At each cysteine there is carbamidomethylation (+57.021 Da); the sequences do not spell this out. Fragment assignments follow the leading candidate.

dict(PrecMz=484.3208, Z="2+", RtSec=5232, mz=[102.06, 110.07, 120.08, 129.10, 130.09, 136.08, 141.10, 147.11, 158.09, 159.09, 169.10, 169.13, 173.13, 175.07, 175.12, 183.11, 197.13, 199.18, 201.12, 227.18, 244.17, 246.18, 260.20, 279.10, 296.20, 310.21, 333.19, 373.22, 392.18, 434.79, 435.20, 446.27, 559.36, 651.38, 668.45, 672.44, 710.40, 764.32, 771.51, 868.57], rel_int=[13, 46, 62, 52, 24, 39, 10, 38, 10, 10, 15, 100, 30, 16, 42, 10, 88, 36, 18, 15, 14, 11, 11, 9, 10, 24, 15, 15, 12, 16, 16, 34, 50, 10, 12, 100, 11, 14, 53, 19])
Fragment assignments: {"y1-NH3": 158.09, "a2": 169.13, "int. LS-CO": 173.13, "y1": 175.12, "int. LS-H2O": 183.11, "b2": 197.13, "int. LL-CO": 199.18, "int. LS": 201.12, "int. LL": 227.18, "b3": 296.20, "int. PVL": 310.21, "y3": 333.19, "y8²⁺": 434.79, "y4": 446.27, "y5": 559.36, "y6": 672.44, "y7": 771.51, "y8": 868.57}
Proposed peptides:
1. VPVLLLSAR (very high, 99%)
Modifications: none; Molecular formula: C45H82N12O11; Monoisotopic mass: 966.6226 Da; Precursor mass error: +4.6 ppm; Matched intensity: 59%; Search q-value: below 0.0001; Protein's organism: Candida albicans

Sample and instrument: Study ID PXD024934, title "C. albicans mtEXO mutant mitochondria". Sampled organism(s): Candida albicans. Proteins were cut into peptides with trypsin. Fragmentation was carried out by HCD, with LTQ Orbitrap Elite as the instrument.